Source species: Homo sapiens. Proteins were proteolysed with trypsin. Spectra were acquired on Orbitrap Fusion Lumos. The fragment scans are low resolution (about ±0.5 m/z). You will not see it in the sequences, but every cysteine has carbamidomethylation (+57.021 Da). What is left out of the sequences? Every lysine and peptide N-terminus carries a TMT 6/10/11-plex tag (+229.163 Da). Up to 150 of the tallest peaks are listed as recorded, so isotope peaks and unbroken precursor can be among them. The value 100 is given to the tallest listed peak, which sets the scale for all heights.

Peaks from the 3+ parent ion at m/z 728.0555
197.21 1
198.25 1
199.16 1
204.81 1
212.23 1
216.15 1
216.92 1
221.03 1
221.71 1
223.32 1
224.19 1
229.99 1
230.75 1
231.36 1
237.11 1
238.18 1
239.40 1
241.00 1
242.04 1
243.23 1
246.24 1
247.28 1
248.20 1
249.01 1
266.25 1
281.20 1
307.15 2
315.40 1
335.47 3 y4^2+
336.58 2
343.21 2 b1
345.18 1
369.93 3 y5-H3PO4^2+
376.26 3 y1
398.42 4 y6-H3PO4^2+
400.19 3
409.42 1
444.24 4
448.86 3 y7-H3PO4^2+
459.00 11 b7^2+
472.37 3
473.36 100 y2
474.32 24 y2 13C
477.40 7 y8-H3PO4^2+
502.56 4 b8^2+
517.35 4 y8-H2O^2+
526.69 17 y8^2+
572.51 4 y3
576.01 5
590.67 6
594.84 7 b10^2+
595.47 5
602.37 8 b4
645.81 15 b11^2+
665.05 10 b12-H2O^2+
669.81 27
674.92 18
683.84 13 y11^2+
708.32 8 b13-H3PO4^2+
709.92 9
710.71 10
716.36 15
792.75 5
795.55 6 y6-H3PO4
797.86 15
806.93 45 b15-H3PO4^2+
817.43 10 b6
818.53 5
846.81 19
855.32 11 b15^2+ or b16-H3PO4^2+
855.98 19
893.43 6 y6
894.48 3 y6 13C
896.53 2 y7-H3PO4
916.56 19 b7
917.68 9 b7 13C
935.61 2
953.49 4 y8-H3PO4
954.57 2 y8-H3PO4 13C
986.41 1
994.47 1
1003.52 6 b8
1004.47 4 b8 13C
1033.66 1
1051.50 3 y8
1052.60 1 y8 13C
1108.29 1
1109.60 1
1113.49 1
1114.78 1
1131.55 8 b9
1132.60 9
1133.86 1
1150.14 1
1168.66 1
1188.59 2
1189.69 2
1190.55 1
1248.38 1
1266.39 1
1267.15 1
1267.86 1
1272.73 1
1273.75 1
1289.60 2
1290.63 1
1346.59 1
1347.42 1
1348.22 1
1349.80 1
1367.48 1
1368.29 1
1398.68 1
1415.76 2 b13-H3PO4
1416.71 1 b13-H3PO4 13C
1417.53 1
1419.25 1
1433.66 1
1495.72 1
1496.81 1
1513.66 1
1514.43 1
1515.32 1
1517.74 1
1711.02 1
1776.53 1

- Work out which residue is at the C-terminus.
  Lysine, i.e. K.

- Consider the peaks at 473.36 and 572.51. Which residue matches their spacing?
  The two peaks differ by 99.15; this matches valine (V), residue mass 99.07.

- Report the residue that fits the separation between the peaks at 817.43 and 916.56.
  Gap 99.13: valine (V), residue mass 99.07.

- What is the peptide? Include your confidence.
  ISTASQVSQGTGS[+79.9663]PVPK
ID confidence: 99%
Not ruled out: none in contention